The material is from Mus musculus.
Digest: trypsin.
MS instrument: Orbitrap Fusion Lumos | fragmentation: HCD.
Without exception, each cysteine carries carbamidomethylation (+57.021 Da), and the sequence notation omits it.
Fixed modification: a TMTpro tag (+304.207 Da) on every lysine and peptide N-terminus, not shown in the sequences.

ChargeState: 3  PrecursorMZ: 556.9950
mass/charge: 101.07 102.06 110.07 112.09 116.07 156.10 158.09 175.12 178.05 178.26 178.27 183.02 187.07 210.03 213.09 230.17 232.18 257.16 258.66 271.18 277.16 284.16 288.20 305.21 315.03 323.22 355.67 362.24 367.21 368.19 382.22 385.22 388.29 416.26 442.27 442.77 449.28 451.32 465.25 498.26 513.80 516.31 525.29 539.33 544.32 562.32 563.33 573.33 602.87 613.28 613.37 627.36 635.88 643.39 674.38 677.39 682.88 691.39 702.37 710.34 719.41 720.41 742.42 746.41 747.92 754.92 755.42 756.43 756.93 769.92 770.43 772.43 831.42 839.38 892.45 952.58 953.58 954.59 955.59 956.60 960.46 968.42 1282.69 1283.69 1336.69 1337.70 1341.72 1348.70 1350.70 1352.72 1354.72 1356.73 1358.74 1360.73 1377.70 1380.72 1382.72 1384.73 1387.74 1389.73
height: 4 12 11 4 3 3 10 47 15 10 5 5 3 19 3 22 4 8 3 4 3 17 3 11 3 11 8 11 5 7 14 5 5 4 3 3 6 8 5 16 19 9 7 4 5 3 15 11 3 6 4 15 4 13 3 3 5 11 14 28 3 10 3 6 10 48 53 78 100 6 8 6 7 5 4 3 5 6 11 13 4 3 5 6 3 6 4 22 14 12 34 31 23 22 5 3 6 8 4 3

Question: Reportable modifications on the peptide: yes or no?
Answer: No.

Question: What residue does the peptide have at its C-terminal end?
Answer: Arginine (R).

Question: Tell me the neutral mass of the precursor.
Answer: Applying (m/z − 1.00728) × 3 yields 1667.963 Da.

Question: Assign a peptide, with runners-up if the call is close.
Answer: CKEVQQIR
Match confidence: 99%

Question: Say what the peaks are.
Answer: immonium Q (101.07); immonium E (102.06); immonium R-NH3 (112.09); y1-NH3 (158.09); y1 (175.12); y2-NH3 (271.18); y2 (288.20); cleaved tag (305.21); y3 (416.26); b2²⁺ (449.28); b1 (465.25); b3²⁺ (513.80); y4 (544.32); b4²⁺ (563.33); y7²⁺ (602.87); b5²⁺ (627.36); y5 (643.39); b6-NH3²⁺ (682.88); b6²⁺ (691.39); y6 (772.43)

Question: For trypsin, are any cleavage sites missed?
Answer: missed=1; after K2.